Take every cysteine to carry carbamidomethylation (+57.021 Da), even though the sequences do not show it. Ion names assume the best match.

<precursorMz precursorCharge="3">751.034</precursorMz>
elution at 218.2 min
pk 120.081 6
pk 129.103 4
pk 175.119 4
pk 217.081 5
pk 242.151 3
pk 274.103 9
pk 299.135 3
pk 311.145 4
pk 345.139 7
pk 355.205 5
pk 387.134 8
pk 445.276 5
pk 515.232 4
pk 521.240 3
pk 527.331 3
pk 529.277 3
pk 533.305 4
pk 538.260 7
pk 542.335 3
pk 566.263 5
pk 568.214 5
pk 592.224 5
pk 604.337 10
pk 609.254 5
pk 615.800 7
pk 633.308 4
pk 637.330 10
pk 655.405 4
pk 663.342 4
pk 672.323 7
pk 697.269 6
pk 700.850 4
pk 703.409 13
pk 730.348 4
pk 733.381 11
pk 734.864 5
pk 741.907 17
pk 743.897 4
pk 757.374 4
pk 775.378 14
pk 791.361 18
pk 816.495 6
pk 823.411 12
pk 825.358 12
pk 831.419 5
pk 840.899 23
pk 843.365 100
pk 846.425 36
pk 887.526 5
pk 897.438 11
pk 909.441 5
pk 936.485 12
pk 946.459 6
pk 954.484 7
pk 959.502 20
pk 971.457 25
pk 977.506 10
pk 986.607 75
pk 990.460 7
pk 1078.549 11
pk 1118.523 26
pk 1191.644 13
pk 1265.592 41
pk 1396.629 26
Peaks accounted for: imm(F) (120.081), y1-H2O (129.103), b2 (217.081), int GAL (242.151), b3 (274.103), b4 (345.139), int PHW[Dioxidation]D (568.214), y4-NH3 (592.224), y4 (609.254), y9^2 (633.308), y12^2 (791.361), y6-H2O (825.358), y13^2 (840.899), y6 (843.365), y14^2 (897.438), y7 (971.457), y8 (1118.523), y9 (1265.592), y10 (1396.629)
Interpretation: TDGALLVNAMFFKPHW[Dioxidation]DEK (prob. 85%)
Chemical formula: C103H151N25O30S
Bond coverage: 12 of 18
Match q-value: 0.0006
Protein's organism: Homo sapiens
Observed mass: 2250.080 Da
Order not shown by the fragments: T1-D2, N8-A9, P14-H15, W16-K19

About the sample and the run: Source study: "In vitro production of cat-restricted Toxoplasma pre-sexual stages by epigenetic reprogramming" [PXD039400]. The study's record names Homo sapiens and Toxoplasma gondii RH. Sample details: strain: RH AP2XII-1 mAID / AP2XI-2 mAID; material: infected human foreskin fibroblast cells; genotype: AP2XII-1 and AP2XI-2 conditional double knockdown (auxin-inducible degron); treatment: indole-3-acetic acid (AP2 depletion); time: 48 h; medium: DMEM with 10% fetal bovine serum. Protease: trypsin. Instrument: Q Exactive HF.